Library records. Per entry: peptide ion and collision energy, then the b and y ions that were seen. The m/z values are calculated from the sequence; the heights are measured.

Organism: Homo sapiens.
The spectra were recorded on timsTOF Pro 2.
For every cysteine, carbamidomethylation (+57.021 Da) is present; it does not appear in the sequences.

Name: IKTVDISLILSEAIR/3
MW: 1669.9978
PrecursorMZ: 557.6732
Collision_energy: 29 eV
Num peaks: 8
288.203 999 y(2)+
488.283 122 y(4)+
575.315 799 y(5)+
688.399 455 y(6)+
757.445 599 b(7)+
870.529 300 b(8)+
983.614 289 b(9)+
1001.599 111 y(9)+

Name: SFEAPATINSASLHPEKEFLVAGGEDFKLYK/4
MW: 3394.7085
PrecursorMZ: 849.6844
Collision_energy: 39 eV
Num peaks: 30
235.108 487 b(2)+
364.150 999 b(3)+
423.260 309 y(3)+
435.187 357 b(4)+
532.240 333 b(5)+
551.355 487 y(4)+
564.290 333 y(10)++
603.277 89 b(6)+
613.824 219 y(11)++
698.424 162 y(5)+
704.325 252 b(7)+
713.852 81 b(14)++
813.451 211 y(6)+
942.493 219 y(7)+
955.468 959 b(18)++
985.517 333 y(17)++
999.515 219 y(8)+
1054.047 609 y(18)++
1056.536 357 y(9)+
1127.573 569 y(10)+
1189.623 89 y(21)++
1226.642 203 y(11)+
1227.619 227 b(24)++
1233.139 211 y(22)++
1290.161 203 y(23)++
1292.140 203 b(25)++
1339.726 398 y(12)+
1397.227 162 y(25)++
1432.745 179 y(26)++
1486.794 398 y(13)+

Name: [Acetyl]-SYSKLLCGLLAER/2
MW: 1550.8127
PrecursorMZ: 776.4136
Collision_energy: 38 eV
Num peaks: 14
304.162 298 y(2)+
375.199 203 y(3)+
488.283 383 y(4)+
508.240 165 b(4)+
601.367 280 y(5)+
621.324 262 b(5)+
658.388 430 y(6)+
734.408 112 b(6)+
818.419 999 y(7)+
894.439 144 b(7)+
931.503 554 y(8)+
951.460 147 b(8)+
1044.587 495 y(9)+
1064.544 248 b(9)+

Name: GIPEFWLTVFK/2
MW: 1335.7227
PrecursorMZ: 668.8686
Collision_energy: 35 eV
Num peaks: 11
294.181 351 y(2)+
393.250 407 y(3)+
397.208 135 b(4)+
494.297 891 y(4)+
544.277 127 b(5)+
607.381 559 y(5)+
730.356 145 b(6)+
793.461 575 y(6)+
940.529 999 y(7)+
1069.572 677 y(8)+
1166.625 287 y(9)+

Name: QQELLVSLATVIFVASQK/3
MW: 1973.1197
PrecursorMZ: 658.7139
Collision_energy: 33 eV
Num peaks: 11
496.792 227 y(9)++
532.309 299 y(5)+
532.311 175 y(10)++
679.377 999 y(6)+
792.461 278 y(7)+
911.520 299 b(8)+
982.557 67 b(9)+
992.578 190 y(9)+
1063.615 113 y(10)+
1182.673 139 b(11)+
1295.757 103 b(12)+

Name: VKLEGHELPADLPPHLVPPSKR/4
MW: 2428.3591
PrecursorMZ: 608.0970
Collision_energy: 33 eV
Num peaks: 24
292.679 483 y(5)++
332.692 999 b(6)++
397.214 433 b(7)++
453.756 275 b(8)++
467.285 458 y(8)++
487.299 541 y(4)+
515.811 233 y(9)++
564.338 475 y(10)++
584.352 874 y(5)+
595.314 408 b(11)++
620.880 416 y(11)++
651.856 358 b(12)++
664.378 233 b(6)+
683.420 491 y(6)+
700.383 183 b(13)++
713.912 341 y(13)++
748.909 117 b(14)++
762.438 549 y(14)++
793.420 416 b(7)+
796.504 524 y(7)+
906.504 466 b(8)+
1030.616 508 y(9)+
1127.668 241 y(10)+
1240.752 475 y(11)+

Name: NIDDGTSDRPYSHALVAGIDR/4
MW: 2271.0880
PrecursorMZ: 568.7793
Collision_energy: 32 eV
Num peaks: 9
228.134 453 b(2)+
343.161 248 b(3)+
460.251 283 y(4)+
531.289 255 y(5)+
616.257 376 b(6)+
630.357 999 y(6)+
743.441 298 y(7)+
814.478 376 y(8)+
1038.569 177 y(10)+

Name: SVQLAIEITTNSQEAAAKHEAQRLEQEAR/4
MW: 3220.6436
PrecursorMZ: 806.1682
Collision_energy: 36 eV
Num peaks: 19
246.156 303 y(2)+
315.166 490 b(3)+
428.250 999 b(4)+
499.287 174 b(5)+
612.372 174 b(6)+
683.845 251 y(11)++
741.414 168 b(7)+
783.411 251 y(13)++
818.929 174 y(14)++
854.448 155 y(15)++
918.969 374 y(16)++
982.998 335 y(17)++
1026.515 348 y(18)++
1083.536 335 y(19)++
1134.060 206 y(20)++
1184.584 509 y(21)++
1241.126 64 y(22)++
1305.647 168 y(23)++
1397.708 90 y(25)++

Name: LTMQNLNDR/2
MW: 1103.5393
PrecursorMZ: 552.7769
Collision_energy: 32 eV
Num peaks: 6
404.189 704 y(3)+
517.273 999 y(4)+
631.316 868 y(5)+
759.374 410 y(6)+
890.415 524 y(7)+
991.463 213 y(8)+

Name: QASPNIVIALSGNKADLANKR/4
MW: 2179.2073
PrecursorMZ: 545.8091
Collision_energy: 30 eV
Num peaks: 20
303.214 275 y(2)+
417.257 147 y(3)+
458.272 596 y(8)++
488.294 651 y(4)+
498.231 440 b(5)+
515.294 962 y(9)++
543.804 385 y(10)++
587.320 999 y(11)++
601.378 394 y(5)+
611.315 504 b(6)+
643.862 449 y(12)++
679.381 376 y(13)++
710.383 486 b(7)+
716.405 385 y(6)+
735.923 467 y(14)++
787.442 422 y(7)+
823.467 559 b(8)+
915.537 183 y(8)+
1173.633 284 y(11)+
1357.755 92 y(13)+

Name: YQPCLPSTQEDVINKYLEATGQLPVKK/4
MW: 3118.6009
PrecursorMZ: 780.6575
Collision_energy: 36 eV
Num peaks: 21
292.129 852 b(2)+
389.182 197 b(3)+
435.774 491 y(8)++
471.329 164 y(4)+
535.814 720 y(10)++
584.413 164 y(5)+
662.297 753 b(5)+
712.472 426 y(6)+
769.493 982 y(7)+
851.499 999 y(15)++
870.541 475 y(8)+
941.578 442 y(9)+
947.429 344 b(8)+
958.546 852 y(17)++
1023.068 901 y(18)++
1137.621 720 y(20)++
1181.137 164 y(21)++
1183.704 164 y(11)+
1229.663 344 y(22)++
1286.205 180 y(23)++
1346.768 720 y(12)+

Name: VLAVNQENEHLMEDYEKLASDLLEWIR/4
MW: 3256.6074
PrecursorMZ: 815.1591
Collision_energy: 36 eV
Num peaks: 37
213.160 78 b(2)+
284.197 999 b(3)+
383.265 78 b(4)+
474.282 531 y(3)+
497.308 71 b(5)+
516.280 496 y(8)++
567.781 369 b(10)++
603.325 559 y(4)+
608.340 71 y(10)++
624.323 262 b(11)++
672.388 631 y(11)++
716.409 758 y(5)+
736.909 539 y(12)++
818.441 326 y(13)++
829.493 71 y(6)+
868.452 340 b(8)+
875.954 85 y(14)++
940.475 354 y(15)++
944.520 269 y(7)+
1005.996 340 y(16)++
1031.552 623 y(8)+
1062.538 71 y(17)++
1078.520 255 b(18)++
1102.589 737 y(9)+
1114.039 142 b(19)++
1131.067 198 y(18)++
1195.589 404 y(19)++
1215.068 361 b(21)++
1215.673 439 y(10)+
1252.610 156 y(20)++
1271.610 149 b(22)++
1317.131 85 y(21)++
1343.768 376 y(11)+
1381.161 539 y(22)++
1438.182 298 y(23)++
1487.716 269 y(24)++
1635.874 71 y(13)+

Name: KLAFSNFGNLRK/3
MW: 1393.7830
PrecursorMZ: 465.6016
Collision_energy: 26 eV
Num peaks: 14
367.719 362 y(6)++
416.298 999 y(3)+
424.741 125 y(7)++
460.292 749 b(4)+
468.257 737 y(8)++
530.341 674 y(4)+
541.791 912 y(9)++
547.324 512 b(5)+
577.309 949 y(10)++
587.362 986 y(5)+
661.367 837 b(6)+
734.431 412 y(6)+
848.474 125 y(7)+
935.506 512 y(8)+

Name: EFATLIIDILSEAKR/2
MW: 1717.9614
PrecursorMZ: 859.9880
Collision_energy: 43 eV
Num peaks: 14
348.155 741 b(3)+
449.203 500 b(4)+
503.294 711 y(4)+
562.287 575 b(5)+
590.326 620 y(5)+
675.371 984 b(6)+
703.410 151 y(6)+
816.494 439 y(7)+
903.482 666 b(8)+
931.521 424 y(8)+
1044.605 999 y(9)+
1157.689 469 y(10)+
1270.773 151 y(11)+
1442.858 560 y(13)+